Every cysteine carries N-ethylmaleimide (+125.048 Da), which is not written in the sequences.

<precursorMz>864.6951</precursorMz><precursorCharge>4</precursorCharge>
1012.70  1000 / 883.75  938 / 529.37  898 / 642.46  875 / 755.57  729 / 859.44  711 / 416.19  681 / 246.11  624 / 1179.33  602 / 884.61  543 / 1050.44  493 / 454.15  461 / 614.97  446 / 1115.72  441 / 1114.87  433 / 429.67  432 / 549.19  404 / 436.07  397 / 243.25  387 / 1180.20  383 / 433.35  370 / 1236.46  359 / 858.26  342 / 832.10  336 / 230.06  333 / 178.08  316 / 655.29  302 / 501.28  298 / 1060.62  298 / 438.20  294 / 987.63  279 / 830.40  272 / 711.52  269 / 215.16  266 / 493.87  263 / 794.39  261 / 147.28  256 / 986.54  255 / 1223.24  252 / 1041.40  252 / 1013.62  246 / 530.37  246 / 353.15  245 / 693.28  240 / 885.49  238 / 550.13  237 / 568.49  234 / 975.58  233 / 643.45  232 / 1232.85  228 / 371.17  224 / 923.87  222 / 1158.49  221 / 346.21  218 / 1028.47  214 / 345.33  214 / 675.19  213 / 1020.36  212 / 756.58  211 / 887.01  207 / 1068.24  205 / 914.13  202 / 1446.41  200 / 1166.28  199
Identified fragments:
| m/z | ion |
|---|---|
| 147.28 | y(1) +K |
| 246.11 | y(2) +V |
| 345.33 | y(3) +V |
| 416.19 | y(4) +A |
| 529.37 | y(5) +L |
| 642.46 | y(6) +L |
| 755.57 | y(7) +L |
| 883.75 | y(8) +Q |
| 1012.70 | y(9) +E |
| 1050.44 | y(19)++ |
| 1114.87 | y(20)++ +E |
| 1179.33 | y(21)++ +E |
| 353.15 | b(2) +(ac)-YM(ox) |
| 454.15 | b(3) +T |
| 711.52 | b(6) +ISG |
| 858.26 | b(7) +F |
| 493.87 | b(8)++ +Q |
| 1166.28 | b(20)++ |
| 436.07 | b(3)-H2O |
| 549.19 | b(4)-H2O |
| 693.28 | b(6)-H2O |
| 178.08 | a(1) |
| 830.40 | a(7) |
| 986.54 | b(8) or b(16)++ |
| 1028.47 | b(17)-NH3++ or b(17)-H2O++ |
| 530.37 | y(5) iso1 |
| 643.45 | y(6) iso1 |
| 756.58 | y(7) iso1 |
| 884.61 | y(8) iso1 |
| 1013.62 | y(9) iso1 |
Top hit: (ac)-YM(ox)TISGFQIEETIDRETSGNLEQLLLAVVK
Chance of being right: 85%
Modifications: acetylation on the N-terminus and oxidation on M2
Elemental formula: C152H247N37O52S
Calculated mass: 3454.7542 Da
Precursor mass error: -0.8 ppm
Backbone bonds with an ion: 18 of 29
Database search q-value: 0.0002
Precursor neutral mass: 3454.751 Da
Order not fixed by the main ion series: Y1-M2, I4-G6, T12-N20

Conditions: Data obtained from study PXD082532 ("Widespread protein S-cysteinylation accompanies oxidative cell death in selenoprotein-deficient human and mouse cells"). The study's record names Homo sapiens and Mus musculus. Sample details: extract: in-gel tryptic digest. The enzyme used for digestion was trypsin. Data were collected with HCD fragmentation on Orbitrap Fusion Lumos. Fragments were measured at unit resolution, so match them within 0.5 m/z.